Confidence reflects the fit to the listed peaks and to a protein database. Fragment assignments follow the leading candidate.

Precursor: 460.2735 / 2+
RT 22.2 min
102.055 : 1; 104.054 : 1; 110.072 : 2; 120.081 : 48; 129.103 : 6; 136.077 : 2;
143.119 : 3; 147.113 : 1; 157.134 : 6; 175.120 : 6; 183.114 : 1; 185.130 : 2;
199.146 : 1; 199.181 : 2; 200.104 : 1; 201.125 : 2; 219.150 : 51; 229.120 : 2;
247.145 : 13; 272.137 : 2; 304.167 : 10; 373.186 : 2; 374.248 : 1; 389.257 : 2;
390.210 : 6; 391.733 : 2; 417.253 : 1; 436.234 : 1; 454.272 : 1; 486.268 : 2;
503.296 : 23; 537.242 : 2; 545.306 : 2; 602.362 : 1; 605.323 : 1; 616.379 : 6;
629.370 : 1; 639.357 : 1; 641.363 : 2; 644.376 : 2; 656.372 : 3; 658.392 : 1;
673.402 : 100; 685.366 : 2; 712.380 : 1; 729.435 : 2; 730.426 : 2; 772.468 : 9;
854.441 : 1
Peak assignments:
m/z 175.120: y_1 +R
m/z 390.210: y_3 +TN
m/z 503.296: y_4 +L
m/z 616.379: y_5 +I
m/z 673.402: y_6 +G
m/z 772.468: y_7 +V
m/z 247.145: b_2 +FV
m/z 304.167: b_3 +G
m/z 417.253: b_4 +I
m/z 272.137: y_2-NH3
m/z 373.186: y_3-NH3
m/z 486.268: y_4-NH3
m/z 656.372: y_6-NH3
m/z 219.150: a_2
m/z 389.257: a_4
m/z 120.081: Imm-F
Matches:
#1 FVGILTNR [99%]
Modifications: none
Molecular formula: C42H70N12O11
Calculated mass: 918.5287 Da
Precursor mass error: +4.1 ppm
Explained intensity: 83%
Bond coverage: 6 of 7
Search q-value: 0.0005
Protein: Inosine-5'-monophosphate dehydrogenase (guaB, A0A8S0VY11)

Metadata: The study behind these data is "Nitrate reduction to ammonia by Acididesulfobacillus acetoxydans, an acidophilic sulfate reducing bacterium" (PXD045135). Taxon: Acididesulfobacillus acetoxydans. Sample conditions: strain: DSM 29876; material: cells; medium: anoxic basal medium with glycerol and yeast extract; time: mid-exponential phase; treatment: sulfate as electron acceptor (20 mM sulfate). Digestion: trypsin. The mass spectrometer used was Orbitrap Exploris 480, with HCD as the fragmentation method.